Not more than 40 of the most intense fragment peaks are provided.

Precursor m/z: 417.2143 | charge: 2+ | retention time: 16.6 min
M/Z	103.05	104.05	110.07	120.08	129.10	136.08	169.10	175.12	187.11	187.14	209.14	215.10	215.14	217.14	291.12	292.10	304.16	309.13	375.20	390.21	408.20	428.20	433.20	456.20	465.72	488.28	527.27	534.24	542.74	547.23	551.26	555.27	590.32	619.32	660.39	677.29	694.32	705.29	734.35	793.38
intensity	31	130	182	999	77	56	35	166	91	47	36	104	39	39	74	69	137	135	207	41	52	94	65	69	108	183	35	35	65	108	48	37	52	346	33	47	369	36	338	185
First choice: VDMIAER (near certain)
PTMs: none
Explained intensity: 34%
Bonds covered: 6 of 6
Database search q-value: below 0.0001
Fragment assignments: 104.05 = Imm-M, 175.12 = y1, 187.11 = a2, 215.10 = b2, 304.16 = y2, 375.20 = y3, 488.28 = y4, 619.32 = y5, 734.35 = y6
Apparently also in the isolation window: FGNHVFNEER, 3+, precursor 416.86. Ions: 433.20 = y3, 456.20 = b4, 555.27 = b5, 694.32 = y5, 793.38 = y6

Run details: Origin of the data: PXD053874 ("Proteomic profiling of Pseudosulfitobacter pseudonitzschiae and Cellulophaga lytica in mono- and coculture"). Species in the dataset: Cellulophaga lytica and Pseudosulfitobacter pseudonitzschiae. Sample details: material: cells from agar colonies; medium: RMAR agar (1.2% agar). Proteolytic enzyme: trypsin. The spectra come from Orbitrap Exploris 480, and fragmentation was by HCD.